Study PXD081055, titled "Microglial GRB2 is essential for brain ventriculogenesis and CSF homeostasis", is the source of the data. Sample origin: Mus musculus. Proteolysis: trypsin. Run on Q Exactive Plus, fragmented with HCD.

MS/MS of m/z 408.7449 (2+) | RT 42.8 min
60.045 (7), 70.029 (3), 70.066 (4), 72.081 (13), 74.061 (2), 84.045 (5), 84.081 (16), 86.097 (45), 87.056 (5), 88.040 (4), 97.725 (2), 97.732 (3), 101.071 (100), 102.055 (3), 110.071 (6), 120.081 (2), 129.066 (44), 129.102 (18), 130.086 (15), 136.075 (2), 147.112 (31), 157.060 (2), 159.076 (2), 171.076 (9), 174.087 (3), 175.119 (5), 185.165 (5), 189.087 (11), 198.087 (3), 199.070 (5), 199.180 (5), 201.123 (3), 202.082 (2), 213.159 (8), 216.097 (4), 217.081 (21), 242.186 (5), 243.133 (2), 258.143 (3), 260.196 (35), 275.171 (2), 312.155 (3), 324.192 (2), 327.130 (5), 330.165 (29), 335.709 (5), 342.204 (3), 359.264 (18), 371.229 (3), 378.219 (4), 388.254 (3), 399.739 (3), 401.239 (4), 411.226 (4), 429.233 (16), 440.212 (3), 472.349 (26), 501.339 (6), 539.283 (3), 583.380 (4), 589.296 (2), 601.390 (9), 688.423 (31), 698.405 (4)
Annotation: 60.045 Imm-S | 72.081 Imm-V | 84.045 Imm-E-H2O | 84.081 Imm-K-NH3 | 86.097 Imm-L/I | 101.071 a2 | 102.055 Imm-E | 129.066 b2 | 129.102 y1-H2O | 130.086 y1-NH3 | 147.112 y1 | 159.076 int AS | 185.165 int IV-CO | 189.087 int SE-CO | 198.087 b3-H2O | 199.070 int SE-H2O | 213.159 int IV | 216.097 b3 | 217.081 int SE | 242.186 y2-H2O | 243.133 int EI | 260.196 y2 | 312.155 int SEI-H2O | 324.192 int EIV-H2O | 327.130 b4-H2O | 330.165 int SEI | 335.709 y6-H2O(2+) | 342.204 int EIV | 359.264 y3 | 371.229 y7-H2O(2+) | 399.739 parent-H2O(2+) | 429.233 int SEIV | 440.212 b5-H2O | 472.349 y4 | 539.283 b6-H2O | 583.380 y5-H2O | 601.390 y5 | 688.423 y6
First choice: GASEIVLK
Chance of being right: 0.99
Elemental formula: C36H65N9O12
Precursor mass error: -0.0 ppm
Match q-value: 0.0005
Taxon: Mus musculus
Residues whose order the peaks leave open: G1-A2